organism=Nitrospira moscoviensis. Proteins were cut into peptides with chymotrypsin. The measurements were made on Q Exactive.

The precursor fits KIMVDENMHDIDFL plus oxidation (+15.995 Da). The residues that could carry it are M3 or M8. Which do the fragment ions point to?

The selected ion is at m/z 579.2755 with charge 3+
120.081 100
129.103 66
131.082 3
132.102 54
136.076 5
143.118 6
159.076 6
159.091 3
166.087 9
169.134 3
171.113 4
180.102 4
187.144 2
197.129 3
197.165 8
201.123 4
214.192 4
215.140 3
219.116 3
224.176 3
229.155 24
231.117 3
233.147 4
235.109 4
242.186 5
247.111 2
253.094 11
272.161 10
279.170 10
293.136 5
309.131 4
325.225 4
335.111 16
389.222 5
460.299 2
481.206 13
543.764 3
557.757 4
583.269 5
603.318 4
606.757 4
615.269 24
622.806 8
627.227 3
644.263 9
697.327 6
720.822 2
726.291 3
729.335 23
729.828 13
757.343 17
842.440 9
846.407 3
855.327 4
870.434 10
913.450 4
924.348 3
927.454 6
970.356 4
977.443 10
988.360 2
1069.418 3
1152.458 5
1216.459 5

Putting the modification on M3 matches b3 at 389.222, b5 at 603.318 and b7 at 846.407; putting it on M8 does not. The site turns out to be M3: KIM(ox)VDENMHDIDFL.

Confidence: 99%
Explained peaks:
y1	132.102
y2	279.170
b2	242.186
b3	389.222
b5	603.318
b7	846.407
b8	977.443
b9(2+)	557.757
b10(2+)	615.269
b2-H2O	224.176
b3-CH4SO	325.225
b8-CH4SO	913.450
b10-NH3(2+)	606.757
a2	214.192
int(M(ox)V-CO)	219.116
int(M(ox)V)	247.111
int(HD)	253.094
int(HDID)	481.206
F immonium	120.081